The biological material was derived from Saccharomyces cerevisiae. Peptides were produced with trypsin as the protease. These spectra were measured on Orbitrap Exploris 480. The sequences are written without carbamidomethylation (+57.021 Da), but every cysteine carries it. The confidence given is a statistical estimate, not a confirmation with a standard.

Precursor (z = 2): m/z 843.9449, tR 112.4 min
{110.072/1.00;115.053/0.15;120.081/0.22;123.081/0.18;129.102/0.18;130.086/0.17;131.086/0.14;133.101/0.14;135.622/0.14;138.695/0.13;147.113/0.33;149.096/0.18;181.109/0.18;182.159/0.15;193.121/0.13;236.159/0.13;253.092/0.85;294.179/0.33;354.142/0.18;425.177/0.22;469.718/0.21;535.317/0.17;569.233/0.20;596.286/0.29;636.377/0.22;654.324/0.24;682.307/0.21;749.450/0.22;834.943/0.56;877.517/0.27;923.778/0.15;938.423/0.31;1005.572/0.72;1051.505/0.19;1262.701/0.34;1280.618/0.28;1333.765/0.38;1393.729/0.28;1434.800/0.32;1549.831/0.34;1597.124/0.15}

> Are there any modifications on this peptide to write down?
Nope.

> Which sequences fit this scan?
HDTAGSIGAGALTGALFK - near certain, 99%

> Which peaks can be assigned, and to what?
110.07 is imm H, 120.08 is imm F, 129.10 is y1-H2O, 130.09 is y1-NH3, 147.11 is y1, 253.09 is b2, 294.18 is y2, 354.14 is b3, 425.18 is b4, 469.72 is b11 2+, 535.32 is y5, 569.23 is b6, 596.29 is b14-H2O 2+, 636.38 is y6, 682.31 is b7, 749.45 is y7, 834.94 is parent-H2O 2+, 877.52 is y9, 938.42 is b11, 1005.57 is y11, 1051.51 is b12, 1262.70 is y14, 1280.62 is b15, 1333.77 is y15, 1393.73 is b16, 1434.80 is y16, 1549.83 is y17

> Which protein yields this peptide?
Mitochondrial import inner membrane translocase subunit TIM23 (TIM23, P32897), residues 173 to 190.

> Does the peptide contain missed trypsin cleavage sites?
Missed sites: 0.

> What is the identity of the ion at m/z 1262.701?
For m/z 1262.701, the assignment is y14: the last 14 residues (GSIGAGALTGALFK), charge 1+.

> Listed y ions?
y1, y2, y5, y6, y7, y9, y11, y14, y15, y16 and y17.